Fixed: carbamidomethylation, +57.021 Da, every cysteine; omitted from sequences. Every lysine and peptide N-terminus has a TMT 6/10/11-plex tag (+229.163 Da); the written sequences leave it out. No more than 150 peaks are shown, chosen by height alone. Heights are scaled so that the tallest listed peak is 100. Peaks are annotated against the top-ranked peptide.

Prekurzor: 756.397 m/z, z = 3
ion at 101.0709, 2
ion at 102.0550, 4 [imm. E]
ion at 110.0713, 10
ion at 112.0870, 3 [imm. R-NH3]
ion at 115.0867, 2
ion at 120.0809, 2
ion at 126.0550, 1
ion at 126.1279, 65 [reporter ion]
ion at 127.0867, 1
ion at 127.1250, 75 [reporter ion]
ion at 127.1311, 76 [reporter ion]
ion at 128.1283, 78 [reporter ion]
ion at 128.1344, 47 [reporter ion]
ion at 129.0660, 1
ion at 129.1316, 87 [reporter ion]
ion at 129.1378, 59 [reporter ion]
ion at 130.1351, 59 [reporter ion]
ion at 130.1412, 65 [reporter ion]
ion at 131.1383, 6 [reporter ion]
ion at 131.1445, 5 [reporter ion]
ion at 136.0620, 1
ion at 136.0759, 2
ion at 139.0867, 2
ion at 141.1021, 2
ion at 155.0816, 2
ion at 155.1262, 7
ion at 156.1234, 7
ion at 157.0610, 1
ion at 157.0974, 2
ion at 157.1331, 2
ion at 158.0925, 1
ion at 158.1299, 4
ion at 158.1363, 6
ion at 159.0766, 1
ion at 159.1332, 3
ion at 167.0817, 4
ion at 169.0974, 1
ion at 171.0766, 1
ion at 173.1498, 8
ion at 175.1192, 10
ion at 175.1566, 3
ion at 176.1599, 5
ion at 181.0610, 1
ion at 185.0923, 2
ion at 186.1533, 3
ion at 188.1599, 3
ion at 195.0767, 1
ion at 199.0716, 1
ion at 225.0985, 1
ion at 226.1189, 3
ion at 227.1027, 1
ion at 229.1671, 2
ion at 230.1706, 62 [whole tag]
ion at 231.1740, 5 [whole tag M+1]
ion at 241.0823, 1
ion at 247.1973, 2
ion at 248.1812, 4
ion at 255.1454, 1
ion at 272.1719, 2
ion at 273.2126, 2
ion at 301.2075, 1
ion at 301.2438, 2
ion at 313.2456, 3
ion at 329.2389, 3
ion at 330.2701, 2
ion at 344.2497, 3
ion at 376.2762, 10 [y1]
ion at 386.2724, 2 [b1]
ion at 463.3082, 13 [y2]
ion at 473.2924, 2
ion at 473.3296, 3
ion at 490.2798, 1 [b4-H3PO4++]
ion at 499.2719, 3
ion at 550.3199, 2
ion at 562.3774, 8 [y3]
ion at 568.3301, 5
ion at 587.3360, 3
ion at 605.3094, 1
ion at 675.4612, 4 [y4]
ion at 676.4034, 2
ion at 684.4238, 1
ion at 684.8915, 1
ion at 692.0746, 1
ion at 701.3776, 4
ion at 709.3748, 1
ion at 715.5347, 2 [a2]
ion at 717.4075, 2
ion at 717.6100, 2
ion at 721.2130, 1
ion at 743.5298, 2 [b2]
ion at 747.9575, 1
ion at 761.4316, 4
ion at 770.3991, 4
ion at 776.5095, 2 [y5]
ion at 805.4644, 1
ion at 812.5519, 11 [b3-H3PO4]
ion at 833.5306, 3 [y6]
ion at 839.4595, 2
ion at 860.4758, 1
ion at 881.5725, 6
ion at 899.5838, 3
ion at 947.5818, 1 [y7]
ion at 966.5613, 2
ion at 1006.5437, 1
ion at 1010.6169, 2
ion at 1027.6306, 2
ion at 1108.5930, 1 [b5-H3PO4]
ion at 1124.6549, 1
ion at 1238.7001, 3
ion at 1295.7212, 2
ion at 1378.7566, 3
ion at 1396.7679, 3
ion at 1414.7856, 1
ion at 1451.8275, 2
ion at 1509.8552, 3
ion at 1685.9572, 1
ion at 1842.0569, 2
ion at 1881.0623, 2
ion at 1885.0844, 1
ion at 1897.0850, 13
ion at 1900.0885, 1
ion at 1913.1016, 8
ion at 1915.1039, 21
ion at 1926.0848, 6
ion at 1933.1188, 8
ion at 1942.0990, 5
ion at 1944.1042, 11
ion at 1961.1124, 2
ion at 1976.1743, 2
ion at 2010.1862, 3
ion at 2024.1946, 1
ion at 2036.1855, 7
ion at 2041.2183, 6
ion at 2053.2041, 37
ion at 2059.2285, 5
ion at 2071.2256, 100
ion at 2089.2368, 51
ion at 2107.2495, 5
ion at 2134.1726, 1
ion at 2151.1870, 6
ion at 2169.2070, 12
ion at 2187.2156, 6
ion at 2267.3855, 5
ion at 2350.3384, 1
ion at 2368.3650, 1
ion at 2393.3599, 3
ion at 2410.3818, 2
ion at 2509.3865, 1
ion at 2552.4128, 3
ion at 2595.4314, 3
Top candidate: RKS(ph)S(ph)ENNGTLVSK - probable
Modified residues: phosphorylation on S3 and phosphorylation on S4; Formula: C81[13C]12H164N23[15N]3O34P2; Theoretical neutral mass: 2266.1692 Da; Intensity explained: 57%; Cleavages seen: 9 of 12; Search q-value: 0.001; Organism: Homo sapiens; Precursor neutral mass: 2266.169 Da; Order taken from the database: S3-N6

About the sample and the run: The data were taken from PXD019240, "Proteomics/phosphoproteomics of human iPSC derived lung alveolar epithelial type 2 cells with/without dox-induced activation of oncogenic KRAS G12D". The material is from Homo sapiens. Experimental condition: strain: iPSC line with NKX2-1 GFP and SFTPC tdTomato reporters; material: iPSC-derived alveolar epithelial type 2 cells; genotype: doxycycline-inducible KRAS G12D in AAVS1; extract: phosphopeptide enrichment; tmt mix: doxycycline vs vehicle. The digestion used trypsin. Recorded on Q Exactive HF-X. These are deconvoluted peaks, so an ion of higher charge, the precursor included, can appear at its 1+ m/z.